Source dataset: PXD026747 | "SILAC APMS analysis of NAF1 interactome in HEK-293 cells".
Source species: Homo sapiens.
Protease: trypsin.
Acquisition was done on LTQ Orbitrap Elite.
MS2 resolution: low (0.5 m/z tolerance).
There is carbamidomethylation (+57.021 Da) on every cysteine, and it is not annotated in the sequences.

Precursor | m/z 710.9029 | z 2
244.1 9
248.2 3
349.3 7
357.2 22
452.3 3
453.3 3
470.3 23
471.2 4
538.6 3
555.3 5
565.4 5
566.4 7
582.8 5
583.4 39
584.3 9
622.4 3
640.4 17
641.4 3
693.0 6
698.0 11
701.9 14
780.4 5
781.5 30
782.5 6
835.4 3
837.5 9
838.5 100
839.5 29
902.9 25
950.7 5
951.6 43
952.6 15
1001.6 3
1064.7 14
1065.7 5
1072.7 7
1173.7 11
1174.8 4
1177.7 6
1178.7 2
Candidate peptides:
  DQLLLGPTYATPK(+4.03) | confident, 99%
PTMs: a SILAC label on K13
Precursor mass error: +0.1 ppm
Intensity explained: 82%
Backbone bonds with an ion: 8 of 12
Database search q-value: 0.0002
Source protein: Trifunctional enzyme subunit beta, mitochondrial (HADHB, P55084)
Protein positions: 349-361
Taxon: Homo sapiens
Fragment annotation: y2 (248.2); y3 (349.3); y7 (781.5); y8 (838.5); y9 (951.6); y10 (1064.7); y11 (1177.7); b2 (244.1); b3 (357.2); b4 (470.3); b6 (640.4); b9 (1001.6); b10 (1072.7); b11 (1173.7); b4-H2O (452.3); b6-H2O (622.4); a5 (555.3); y5 or b5 (583.4); precursor-H2O²⁺ (701.9); b4+i (471.2); b6+i (641.4); y7+i (782.5); y8+i (839.5); y9+i (952.6); y10+i (1065.7); b11+i (1174.8); y11+i (1178.7)